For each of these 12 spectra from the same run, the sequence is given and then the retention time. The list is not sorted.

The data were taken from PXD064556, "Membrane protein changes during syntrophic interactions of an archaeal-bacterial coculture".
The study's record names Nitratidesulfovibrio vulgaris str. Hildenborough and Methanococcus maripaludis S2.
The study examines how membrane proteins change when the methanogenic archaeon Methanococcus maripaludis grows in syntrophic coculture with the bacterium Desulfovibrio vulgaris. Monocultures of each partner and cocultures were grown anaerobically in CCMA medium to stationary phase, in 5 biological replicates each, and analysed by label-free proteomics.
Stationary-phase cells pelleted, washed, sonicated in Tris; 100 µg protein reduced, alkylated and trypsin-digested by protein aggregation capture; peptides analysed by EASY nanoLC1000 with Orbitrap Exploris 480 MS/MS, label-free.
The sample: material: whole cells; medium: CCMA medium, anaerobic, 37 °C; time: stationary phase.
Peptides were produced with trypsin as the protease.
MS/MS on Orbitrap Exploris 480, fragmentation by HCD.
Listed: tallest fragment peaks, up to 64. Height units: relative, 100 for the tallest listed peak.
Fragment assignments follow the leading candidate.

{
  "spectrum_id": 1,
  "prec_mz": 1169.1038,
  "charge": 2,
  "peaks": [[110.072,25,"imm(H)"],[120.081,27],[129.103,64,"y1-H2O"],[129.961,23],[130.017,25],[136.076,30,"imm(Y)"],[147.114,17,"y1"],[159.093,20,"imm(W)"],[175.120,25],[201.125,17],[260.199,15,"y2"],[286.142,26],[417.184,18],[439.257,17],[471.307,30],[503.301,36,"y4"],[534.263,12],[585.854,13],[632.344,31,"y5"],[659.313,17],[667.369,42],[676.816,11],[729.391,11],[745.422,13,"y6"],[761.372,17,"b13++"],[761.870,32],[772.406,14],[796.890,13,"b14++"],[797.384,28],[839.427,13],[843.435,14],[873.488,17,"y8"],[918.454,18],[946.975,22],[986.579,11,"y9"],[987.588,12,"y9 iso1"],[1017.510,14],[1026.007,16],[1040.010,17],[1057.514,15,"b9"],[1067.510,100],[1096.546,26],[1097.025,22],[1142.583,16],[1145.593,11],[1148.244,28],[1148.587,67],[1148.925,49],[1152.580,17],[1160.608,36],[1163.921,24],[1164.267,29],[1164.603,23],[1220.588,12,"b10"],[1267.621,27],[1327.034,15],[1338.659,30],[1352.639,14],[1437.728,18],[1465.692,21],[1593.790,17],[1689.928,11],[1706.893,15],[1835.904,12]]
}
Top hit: HVARAEETYYMLGAIEGWLK
Confidence: good, 90%
RT: 43.9 min

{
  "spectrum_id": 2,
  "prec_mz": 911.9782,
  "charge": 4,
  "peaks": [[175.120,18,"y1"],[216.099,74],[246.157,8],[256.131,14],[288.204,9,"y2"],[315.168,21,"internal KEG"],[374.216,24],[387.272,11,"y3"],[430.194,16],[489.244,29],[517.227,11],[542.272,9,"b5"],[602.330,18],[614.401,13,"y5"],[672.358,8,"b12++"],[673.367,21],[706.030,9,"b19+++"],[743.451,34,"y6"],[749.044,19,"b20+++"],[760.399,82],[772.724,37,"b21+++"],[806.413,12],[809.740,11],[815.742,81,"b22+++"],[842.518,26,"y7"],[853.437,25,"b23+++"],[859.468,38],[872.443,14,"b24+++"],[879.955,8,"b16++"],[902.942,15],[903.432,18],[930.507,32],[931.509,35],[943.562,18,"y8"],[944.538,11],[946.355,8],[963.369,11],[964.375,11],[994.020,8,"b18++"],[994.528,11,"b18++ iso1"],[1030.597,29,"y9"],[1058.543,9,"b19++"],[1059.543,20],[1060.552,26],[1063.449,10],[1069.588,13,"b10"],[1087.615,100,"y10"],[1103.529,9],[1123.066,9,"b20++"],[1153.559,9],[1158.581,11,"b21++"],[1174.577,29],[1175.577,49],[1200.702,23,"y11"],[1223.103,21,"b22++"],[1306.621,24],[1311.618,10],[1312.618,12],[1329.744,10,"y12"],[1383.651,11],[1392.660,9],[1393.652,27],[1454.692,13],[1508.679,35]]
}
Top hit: ARQADLIVMAHHTKEGEVEEAEIGSTVEQVVLR
Confidence: firm, 99%
RT: 32.3 min

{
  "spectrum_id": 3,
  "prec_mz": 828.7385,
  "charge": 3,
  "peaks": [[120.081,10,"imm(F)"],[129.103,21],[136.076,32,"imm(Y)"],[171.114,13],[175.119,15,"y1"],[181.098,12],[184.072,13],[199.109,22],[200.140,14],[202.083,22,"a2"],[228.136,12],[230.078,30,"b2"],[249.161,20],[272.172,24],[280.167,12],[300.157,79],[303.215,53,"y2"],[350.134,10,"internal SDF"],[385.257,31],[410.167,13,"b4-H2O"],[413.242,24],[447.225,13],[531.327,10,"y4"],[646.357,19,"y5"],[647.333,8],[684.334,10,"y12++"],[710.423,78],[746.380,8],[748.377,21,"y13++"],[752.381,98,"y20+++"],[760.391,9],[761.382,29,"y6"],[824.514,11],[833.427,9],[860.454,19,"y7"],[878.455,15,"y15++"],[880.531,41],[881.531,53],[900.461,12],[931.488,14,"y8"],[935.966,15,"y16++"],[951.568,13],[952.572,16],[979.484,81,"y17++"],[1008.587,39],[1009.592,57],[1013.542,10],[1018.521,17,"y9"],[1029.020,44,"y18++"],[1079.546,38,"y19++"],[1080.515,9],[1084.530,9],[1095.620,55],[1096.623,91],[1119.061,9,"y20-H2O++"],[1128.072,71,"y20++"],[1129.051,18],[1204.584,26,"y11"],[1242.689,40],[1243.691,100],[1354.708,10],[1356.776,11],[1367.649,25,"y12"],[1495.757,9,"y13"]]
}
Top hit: NDPTVSDFIKYGESAVDDIDKR
Confidence: firm, 99%
RT: 42.7 min

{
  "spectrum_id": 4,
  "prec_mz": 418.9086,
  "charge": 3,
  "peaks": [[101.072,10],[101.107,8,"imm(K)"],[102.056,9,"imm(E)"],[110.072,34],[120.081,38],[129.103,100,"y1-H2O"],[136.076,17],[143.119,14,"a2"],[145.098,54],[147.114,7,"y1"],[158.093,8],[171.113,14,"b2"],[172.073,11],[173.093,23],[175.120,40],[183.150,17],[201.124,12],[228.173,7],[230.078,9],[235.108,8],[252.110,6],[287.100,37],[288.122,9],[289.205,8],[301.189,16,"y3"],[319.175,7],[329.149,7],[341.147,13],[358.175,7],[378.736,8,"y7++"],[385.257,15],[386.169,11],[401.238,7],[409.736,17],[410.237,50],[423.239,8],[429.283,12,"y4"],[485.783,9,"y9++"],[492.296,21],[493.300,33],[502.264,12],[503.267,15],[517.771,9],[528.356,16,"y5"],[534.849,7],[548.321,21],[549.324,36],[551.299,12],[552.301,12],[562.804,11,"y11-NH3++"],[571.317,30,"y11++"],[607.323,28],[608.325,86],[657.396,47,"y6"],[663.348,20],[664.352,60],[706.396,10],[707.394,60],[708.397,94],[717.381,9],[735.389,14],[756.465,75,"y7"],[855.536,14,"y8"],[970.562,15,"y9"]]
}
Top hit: IGNDVVEVKGPK
Confidence: firm, 99%
Probably co-isolated: TADYPIR [z=2] - b2 (173.09); y1 (175.12); b3 (288.12); y3 (385.26); y4 (548.32); y5 (663.35)
RT: 13.4 min

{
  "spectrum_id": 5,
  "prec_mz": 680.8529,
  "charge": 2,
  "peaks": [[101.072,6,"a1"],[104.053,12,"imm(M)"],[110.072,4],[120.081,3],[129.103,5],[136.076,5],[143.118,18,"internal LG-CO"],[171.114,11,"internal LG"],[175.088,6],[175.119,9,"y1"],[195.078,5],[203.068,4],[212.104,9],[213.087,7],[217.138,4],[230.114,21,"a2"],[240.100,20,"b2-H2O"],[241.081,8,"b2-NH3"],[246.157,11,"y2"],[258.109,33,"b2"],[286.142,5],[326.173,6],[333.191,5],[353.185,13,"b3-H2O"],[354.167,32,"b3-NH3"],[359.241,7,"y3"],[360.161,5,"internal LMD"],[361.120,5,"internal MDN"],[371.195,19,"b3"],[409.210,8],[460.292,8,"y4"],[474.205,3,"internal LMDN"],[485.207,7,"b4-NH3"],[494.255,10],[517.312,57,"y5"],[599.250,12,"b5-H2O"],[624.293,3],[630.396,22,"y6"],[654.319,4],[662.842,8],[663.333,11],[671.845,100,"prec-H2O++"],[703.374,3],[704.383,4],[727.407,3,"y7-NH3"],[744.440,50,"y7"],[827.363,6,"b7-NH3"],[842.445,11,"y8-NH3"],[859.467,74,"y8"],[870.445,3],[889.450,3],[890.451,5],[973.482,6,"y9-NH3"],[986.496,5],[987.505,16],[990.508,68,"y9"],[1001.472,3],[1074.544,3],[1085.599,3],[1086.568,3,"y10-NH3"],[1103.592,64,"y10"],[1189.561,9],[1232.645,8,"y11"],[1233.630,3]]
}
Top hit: QELMDNLGTIAR
Confidence: firm, 99%
RT: 28.6 min

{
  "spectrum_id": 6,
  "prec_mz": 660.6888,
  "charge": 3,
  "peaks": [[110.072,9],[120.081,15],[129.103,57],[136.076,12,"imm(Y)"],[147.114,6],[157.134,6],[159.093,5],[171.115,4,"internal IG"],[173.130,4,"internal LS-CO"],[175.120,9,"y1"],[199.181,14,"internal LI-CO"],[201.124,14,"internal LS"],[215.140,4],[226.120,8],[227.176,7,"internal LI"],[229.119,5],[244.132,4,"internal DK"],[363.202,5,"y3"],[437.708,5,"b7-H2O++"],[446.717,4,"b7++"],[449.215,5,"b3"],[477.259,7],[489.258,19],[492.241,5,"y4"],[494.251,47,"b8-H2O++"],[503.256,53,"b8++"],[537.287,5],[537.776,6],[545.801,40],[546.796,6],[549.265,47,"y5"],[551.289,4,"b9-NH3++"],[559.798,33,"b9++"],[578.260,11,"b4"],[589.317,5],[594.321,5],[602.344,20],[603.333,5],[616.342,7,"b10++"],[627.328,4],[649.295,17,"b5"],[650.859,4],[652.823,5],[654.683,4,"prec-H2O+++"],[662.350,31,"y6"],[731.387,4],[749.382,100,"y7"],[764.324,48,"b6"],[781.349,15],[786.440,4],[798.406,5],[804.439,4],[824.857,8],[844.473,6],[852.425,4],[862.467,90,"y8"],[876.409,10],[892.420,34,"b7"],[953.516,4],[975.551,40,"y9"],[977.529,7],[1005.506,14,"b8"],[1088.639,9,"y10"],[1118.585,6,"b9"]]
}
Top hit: RYEEADKLILSIGETSR
Confidence: firm, 99%
RT: 29.0 min

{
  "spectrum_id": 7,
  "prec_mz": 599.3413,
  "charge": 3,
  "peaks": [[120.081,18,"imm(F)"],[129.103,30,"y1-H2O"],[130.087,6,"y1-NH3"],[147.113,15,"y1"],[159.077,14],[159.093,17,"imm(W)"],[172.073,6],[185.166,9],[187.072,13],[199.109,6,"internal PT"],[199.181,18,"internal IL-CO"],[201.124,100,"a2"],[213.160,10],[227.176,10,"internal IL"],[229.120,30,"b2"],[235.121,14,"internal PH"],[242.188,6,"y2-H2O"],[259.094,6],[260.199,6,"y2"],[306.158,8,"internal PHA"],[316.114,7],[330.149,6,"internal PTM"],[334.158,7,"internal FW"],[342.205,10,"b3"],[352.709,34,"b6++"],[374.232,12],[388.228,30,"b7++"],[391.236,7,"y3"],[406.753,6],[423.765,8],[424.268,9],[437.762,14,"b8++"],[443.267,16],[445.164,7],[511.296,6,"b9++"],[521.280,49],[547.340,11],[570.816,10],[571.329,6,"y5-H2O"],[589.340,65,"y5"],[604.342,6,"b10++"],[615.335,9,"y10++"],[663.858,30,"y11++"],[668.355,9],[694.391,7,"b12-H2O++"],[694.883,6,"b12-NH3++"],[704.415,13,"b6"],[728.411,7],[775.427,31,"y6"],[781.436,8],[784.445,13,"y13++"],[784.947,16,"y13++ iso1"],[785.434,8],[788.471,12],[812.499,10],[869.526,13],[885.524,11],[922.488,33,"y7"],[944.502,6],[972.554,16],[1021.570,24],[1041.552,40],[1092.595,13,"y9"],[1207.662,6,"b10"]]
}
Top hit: DILKPHAVFWPTMLK
Confidence: firm, 99%
RT: 34.9 min

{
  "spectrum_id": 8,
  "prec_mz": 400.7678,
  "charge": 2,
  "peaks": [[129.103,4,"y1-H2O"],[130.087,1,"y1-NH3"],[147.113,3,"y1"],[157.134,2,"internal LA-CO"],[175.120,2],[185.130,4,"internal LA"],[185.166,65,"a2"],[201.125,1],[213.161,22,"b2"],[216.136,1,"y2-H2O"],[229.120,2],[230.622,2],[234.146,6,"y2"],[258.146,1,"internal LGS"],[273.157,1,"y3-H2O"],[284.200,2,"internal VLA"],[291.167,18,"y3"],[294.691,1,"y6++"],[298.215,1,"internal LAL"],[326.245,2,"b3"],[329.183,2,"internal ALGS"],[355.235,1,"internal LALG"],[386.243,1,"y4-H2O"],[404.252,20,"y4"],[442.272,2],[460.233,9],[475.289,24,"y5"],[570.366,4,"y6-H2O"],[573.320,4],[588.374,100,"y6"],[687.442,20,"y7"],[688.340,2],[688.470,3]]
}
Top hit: LVLALGSK
Confidence: firm, 99%
RT: 23.7 min

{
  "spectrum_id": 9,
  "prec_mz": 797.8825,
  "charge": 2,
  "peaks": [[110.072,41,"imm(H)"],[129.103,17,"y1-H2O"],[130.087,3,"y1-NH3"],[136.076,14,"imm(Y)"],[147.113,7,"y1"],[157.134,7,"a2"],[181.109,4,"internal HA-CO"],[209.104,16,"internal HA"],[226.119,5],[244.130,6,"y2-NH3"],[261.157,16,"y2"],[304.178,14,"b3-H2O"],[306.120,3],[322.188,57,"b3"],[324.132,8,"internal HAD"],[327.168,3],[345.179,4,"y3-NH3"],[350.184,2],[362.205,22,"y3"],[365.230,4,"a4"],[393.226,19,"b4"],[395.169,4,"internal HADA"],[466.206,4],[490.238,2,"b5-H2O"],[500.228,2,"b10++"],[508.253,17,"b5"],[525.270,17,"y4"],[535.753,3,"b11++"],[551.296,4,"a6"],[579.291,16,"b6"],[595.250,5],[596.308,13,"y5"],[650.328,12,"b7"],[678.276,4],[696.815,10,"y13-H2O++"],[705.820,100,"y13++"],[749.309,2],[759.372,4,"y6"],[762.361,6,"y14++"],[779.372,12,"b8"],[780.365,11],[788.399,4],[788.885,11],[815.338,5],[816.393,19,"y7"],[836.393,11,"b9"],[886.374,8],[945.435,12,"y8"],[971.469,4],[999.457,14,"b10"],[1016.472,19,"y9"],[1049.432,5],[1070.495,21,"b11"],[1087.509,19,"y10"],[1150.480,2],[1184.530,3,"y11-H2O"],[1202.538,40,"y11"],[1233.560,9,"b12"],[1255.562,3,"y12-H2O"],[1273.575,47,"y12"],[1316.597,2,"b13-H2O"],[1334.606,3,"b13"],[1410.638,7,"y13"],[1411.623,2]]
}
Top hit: AIHADAAEGYAYTNK
Confidence: firm, 99%
RT: 15.2 min

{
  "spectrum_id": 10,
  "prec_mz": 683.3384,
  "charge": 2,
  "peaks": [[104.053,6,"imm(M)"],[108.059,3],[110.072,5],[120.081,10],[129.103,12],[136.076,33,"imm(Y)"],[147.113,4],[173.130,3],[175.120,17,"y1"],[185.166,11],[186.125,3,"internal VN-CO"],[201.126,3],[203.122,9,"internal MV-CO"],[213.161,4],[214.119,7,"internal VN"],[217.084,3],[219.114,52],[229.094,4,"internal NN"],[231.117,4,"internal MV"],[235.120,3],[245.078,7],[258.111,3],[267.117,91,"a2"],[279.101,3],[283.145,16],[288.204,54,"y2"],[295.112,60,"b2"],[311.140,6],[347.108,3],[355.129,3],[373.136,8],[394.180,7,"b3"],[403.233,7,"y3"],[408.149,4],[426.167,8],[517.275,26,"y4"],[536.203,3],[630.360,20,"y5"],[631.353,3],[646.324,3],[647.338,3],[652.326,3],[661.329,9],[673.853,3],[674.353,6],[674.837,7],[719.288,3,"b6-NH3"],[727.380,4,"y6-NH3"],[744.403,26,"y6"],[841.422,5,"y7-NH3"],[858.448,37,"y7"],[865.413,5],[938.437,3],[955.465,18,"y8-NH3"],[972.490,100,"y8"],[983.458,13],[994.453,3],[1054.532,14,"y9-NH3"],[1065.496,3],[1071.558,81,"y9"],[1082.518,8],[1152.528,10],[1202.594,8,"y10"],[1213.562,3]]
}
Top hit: YMVNNNINDIR
Confidence: firm, 99%
RT: 21.6 min

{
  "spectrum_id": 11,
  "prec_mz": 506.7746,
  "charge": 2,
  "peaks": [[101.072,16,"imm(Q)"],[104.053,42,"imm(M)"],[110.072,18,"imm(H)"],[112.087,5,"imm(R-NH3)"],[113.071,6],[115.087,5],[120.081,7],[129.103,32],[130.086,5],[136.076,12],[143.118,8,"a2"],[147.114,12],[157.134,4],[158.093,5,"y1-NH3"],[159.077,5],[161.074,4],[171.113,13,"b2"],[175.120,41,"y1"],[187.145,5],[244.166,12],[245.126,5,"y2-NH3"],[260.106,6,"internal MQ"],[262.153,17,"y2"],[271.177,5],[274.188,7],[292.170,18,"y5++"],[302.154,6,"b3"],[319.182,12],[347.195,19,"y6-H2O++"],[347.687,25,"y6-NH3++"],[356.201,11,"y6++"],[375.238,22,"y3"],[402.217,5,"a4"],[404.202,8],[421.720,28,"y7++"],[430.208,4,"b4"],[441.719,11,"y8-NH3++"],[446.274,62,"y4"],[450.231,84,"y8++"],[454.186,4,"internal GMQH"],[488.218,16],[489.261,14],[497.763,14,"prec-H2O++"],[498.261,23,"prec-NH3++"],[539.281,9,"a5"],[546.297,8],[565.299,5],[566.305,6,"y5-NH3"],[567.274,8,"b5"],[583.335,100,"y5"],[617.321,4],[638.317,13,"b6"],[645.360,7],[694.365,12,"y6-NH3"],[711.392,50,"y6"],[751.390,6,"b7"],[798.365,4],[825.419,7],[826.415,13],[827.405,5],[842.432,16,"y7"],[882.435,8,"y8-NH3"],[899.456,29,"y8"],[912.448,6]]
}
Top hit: LGMQHALSR
Confidence: firm, 99%
RT: 12.1 min

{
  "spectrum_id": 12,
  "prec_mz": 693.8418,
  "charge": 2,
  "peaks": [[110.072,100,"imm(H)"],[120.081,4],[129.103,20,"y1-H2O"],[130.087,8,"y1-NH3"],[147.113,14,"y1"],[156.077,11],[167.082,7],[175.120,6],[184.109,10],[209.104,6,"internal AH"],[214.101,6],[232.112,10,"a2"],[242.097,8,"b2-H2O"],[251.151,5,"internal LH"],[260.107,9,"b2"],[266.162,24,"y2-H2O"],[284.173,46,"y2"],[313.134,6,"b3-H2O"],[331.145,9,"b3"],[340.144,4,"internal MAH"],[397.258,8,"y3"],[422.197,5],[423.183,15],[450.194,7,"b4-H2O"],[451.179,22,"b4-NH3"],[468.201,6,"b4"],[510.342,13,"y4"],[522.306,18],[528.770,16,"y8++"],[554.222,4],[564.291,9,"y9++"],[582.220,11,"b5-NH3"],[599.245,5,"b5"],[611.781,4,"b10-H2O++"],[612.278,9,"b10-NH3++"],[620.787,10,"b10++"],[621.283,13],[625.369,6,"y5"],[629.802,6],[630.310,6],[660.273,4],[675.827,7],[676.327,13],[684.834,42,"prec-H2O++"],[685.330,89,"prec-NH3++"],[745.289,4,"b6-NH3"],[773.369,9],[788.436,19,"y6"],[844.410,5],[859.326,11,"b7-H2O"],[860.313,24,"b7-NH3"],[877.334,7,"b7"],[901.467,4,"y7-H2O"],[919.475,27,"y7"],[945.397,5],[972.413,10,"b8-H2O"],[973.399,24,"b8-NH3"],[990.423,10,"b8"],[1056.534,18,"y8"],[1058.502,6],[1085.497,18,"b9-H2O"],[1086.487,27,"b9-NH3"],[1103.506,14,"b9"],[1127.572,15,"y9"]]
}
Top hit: QMAHMYDLLHK
Confidence: firm, 99%
RT: 22.2 min